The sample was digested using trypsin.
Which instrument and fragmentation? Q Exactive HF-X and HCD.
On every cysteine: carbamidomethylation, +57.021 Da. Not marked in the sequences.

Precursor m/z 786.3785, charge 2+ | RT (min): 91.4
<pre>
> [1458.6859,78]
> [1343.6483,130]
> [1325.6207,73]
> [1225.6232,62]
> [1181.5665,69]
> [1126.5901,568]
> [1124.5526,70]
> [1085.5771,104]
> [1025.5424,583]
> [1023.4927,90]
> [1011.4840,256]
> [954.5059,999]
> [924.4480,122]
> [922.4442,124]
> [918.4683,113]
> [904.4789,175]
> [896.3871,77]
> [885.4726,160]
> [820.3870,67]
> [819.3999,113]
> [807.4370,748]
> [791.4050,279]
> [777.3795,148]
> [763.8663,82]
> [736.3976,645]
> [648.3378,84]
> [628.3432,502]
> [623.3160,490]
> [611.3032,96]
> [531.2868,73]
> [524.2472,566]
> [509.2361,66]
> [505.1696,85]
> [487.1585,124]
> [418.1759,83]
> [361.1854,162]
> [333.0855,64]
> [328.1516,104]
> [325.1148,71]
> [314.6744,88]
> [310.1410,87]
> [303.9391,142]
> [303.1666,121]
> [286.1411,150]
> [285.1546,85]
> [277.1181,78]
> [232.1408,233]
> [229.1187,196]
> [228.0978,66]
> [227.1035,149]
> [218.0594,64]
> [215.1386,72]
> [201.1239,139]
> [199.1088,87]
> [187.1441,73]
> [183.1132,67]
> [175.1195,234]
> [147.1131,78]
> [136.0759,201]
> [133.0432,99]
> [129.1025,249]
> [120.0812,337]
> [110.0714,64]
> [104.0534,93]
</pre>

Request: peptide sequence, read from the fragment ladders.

A precursor at m/z 786.3785 with charge 2+ means a neutral mass of 1570.742 Da.

Start at 19.018 (water plus a proton) and follow the y series from the C-terminus:
y1 175.1195: +156.1017 = R
y2 232.1408: +57.0213 = G
y3 361.1854: +129.0446 = E
y4 524.2472: +163.0618 = Y
y5 623.3160: +99.0688 = V
y6 736.3976: +113.0816 = L/I
y7 807.4370: +71.0394 = A
y8 954.5059: +147.0689 = F
y9 1025.5424: +71.0365 = A
y10 1126.5901: +101.0477 = T
y12 1343.6483: +217.0582 = possibly C(+57.02) + G (order not shown)
Taking the last y ion from MH+ leaves 228.10 = possibly D + L/I, or E + V, or M + P, or N + N (order not shown)

Beginning at a proton (1.007), read the b ions from the N-terminus:
b2 229.1187: +228.1114 = possibly D + L/I, or E + V, or M + P (order not shown)
b3 286.1411: +57.0224 = G

Across the two ladders, b 286.1411 to the complement of y 1126.5901: 160.03 = C(+57.02)

Putting the steps together: [gap 228.1114]GCTAFALVYEGR. This is not a full sequence. L = Leu or Ile.

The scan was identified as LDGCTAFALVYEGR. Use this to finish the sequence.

Gap 228.1114 -> LD (228.111)
The whole peptide comes to 1570.745 Da, against 1570.742 measured.

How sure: 99%
Marked peaks: 175.1195 (y1); 232.1408 (y2); 361.1854 (y3); 524.2472 (y4); 623.3160 (y5); 736.3976 (y6); 807.4370 (y7); 954.5059 (y8); 1025.5424 (y9); 1126.5901 (y10); 1343.6483 (y12); 229.1187 (b2); 286.1411 (b3); 201.1239 (a2); 777.3795 (prec-H2O^2); 218.0594 (int. GC); 333.0855 (int. DGC); 120.0812 (imm(F)); 133.0432 (imm(C(cam))); 136.0759 (imm(Y))
Probable second peptide in the scan: FKKEEEIPETISFEMLDAAK [z=3] - 147.1131 (y1); 648.3378 (y6); 904.4789 (b7); 924.4480 (y8); 1011.4840 (y9); 1225.6232 (y11)